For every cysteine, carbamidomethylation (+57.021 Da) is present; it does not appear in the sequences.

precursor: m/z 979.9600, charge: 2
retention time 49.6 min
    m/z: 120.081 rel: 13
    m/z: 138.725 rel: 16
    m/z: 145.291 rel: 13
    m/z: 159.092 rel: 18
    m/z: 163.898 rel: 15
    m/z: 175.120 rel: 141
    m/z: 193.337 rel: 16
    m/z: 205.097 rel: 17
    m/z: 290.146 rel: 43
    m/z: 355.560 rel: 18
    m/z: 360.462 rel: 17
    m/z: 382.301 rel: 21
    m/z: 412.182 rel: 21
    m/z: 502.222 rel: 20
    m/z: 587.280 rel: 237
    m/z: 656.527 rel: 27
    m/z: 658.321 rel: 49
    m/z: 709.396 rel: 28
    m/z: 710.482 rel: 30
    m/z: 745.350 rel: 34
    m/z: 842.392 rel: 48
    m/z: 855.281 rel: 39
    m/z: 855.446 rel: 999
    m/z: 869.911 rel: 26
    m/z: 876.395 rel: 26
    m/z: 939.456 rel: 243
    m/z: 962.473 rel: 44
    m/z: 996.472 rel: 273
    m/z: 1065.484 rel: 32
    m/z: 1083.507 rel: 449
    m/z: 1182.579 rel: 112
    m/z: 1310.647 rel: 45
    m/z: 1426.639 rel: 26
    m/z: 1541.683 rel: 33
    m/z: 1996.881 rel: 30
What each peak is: 175.12 y(1) +R; 290.15 y(2) +D; 587.28 y(5) +PAE; 658.32 y(6) +A; 745.35 y(7) +S; 842.39 y(8) +P; 939.46 y(9) +P; 996.47 y(10) +G; 1083.51 y(11) +S; 1182.58 y(12) +V; 1310.65 y(13) +Q; 205.10 b(2) +FG; 876.40 b(8); 1065.48 y(11)-H2O; 120.08 immonium F
Candidate: FGLTDDQVSGPPSAPAEDR (confidence 99%)
Source protein: Protein TFG (TFG, Q92734)
Organism: Homo sapiens

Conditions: The sample comes from Homo sapiens. Fragmentation technique: HCD.